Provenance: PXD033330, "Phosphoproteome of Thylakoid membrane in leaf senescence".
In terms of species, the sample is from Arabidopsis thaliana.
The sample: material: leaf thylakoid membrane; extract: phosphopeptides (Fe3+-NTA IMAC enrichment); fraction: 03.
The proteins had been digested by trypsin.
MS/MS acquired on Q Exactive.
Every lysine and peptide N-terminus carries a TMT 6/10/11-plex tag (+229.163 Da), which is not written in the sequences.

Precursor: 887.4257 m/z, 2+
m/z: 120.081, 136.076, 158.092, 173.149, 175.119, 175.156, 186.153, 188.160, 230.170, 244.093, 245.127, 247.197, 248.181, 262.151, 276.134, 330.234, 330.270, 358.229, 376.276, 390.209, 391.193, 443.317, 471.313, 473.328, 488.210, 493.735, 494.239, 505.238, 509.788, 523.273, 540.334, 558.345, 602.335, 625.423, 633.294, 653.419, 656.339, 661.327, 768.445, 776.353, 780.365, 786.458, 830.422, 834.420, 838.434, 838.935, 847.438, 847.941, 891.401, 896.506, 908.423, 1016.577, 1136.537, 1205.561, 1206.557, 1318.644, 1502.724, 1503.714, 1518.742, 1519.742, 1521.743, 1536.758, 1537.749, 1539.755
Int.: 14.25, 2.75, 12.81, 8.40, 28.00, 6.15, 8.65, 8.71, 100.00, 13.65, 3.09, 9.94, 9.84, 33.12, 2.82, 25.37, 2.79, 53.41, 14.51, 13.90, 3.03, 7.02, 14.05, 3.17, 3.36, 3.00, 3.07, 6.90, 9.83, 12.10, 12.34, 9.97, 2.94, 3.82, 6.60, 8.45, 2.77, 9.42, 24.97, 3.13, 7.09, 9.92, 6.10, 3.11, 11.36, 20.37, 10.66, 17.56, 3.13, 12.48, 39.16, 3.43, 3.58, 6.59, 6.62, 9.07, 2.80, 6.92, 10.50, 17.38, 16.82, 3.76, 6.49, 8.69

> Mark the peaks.
175.12 is y1; 262.15 is y2; 391.19 is y3; 505.24 is y4; 633.29 is y5; 780.37 is y6; 908.42 is y7; 1136.54 is y9; 358.23 is b1; 471.31 is b2; 158.09 is y1-NH3; 245.13 is y2-NH3; 488.21 is y4-NH3; 891.40 is y7-NH3; 1205.56 is y10-H3PO4; 1318.64 is y11-H3PO4; 540.33 is b3-H3PO4; 653.42 is b4-H3PO4; 768.45 is b5-H3PO4; 896.51 is b6-H3PO4; 330.23 is a1; 443.32 is a2; 838.43 is precursor-H3PO4^2; 244.09 is int. DQ; 276.13 is int. QF; 120.08 is imm(F); 230.17 is cleaved tag; 838.94 is precursor-H3PO4^2 M+1; 1206.56 is y10-H3PO4 M+1

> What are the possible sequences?
QLS[+79.9663]LDQFQNESR
Conf.: 99%
Other possibilities: none in contention

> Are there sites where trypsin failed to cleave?
None were missed.

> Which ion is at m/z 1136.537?
Peak at m/z 1136.537, assigned y9: the last 9 residues (LDQFQNESR), charge 1+.

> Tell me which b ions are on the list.
b1 and b2.